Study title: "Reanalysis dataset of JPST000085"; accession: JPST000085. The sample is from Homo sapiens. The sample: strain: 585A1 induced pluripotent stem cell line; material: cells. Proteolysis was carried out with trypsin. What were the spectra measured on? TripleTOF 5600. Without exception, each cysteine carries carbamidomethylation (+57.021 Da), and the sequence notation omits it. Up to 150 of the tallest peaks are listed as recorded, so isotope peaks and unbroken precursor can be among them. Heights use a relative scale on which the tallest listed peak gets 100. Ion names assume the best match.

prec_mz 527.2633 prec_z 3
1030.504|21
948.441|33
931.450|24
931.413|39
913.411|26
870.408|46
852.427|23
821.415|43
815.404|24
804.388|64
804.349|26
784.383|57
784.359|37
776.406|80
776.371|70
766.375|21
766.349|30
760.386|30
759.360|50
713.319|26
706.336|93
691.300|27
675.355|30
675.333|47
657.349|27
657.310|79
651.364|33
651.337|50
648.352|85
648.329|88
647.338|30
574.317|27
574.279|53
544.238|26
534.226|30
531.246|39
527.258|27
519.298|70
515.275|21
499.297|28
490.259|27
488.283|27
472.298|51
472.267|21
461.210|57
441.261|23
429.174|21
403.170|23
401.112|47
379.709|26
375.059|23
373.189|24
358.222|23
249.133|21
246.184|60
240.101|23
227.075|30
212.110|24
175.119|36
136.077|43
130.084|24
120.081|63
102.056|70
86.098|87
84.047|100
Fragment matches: 246.18 = y2 +VK; 519.30 = y4 +CL; 648.33 = y5 +E; 776.41 = y6 +Q; 574.28 = b5; 675.33 = b6 +T; 804.39 = b7 +E; 130.08 = y1-NH3; 759.36 = y6-NH3; 647.34 = a6; 373.19 = int CLV; 691.30 = int PFTDTE; 86.10 = immonium L/I; 102.06 = immonium E; 120.08 = immonium F
Best hit: LPFTDTEQECLVK
Probability correct: 0.95
Modified residues: only the fixed ones; Share of listed intensity explained: 32%; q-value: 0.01; Source protein: Protein ELYS (AHCTF1, Q8WYP5); Residues: 928-940; Taxon: Homo sapiens